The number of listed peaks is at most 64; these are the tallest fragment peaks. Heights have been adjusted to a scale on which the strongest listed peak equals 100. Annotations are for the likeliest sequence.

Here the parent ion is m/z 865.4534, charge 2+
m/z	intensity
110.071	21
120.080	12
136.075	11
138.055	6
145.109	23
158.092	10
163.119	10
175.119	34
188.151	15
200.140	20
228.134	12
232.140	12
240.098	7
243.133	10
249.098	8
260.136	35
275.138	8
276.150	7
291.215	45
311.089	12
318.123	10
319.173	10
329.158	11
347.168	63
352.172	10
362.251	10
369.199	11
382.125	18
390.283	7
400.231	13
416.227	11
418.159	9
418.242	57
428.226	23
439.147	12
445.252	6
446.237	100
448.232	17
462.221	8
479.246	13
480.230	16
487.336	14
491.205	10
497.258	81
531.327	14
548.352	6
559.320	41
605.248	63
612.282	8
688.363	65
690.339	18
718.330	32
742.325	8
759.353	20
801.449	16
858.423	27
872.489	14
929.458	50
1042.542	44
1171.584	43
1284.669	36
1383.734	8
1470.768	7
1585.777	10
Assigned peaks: Imm-H 110.071, Imm-F 120.080, tag ion 145.109, y1-NH3 158.092, y1 175.119, y2 232.140, int LE 243.133, b1 260.136, a2 319.173, b2-H2O 329.158, b2 347.168, y3-NH3 352.172, y3 369.199, a3 418.242, b3-H2O 428.226, b3 446.237, y4-H2O 479.246, y4-NH3 480.230, y4 497.258, a4 531.327, b4 559.320, y5 612.282, b5 688.363, y6-NH3 742.325, y6 759.353, b6 801.449, y7 858.423, b7 872.489, y8 929.458, y9 1042.542, y10 1171.584, y11 1284.669, y12 1383.734, y13 1470.768
Plausible peptides:
1) [iTRAQ4plex]-DSVLELAVFDQHGR (99%)
Mass error: +0.3 ppm
Backbone bonds with an ion: 13 of 13
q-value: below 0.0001
Source protein: Nuclear pore membrane glycoprotein 210-like (Nup210l, Q9D2F7)
Position in protein: 791-804
Protein's organism: Mus musculus
Precursor neutral mass: 1728.892 Da

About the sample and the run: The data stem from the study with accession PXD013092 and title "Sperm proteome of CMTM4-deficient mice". The analysed material came from Mus musculus. enzyme=trypsin. Mass spectrometer: Q Exactive.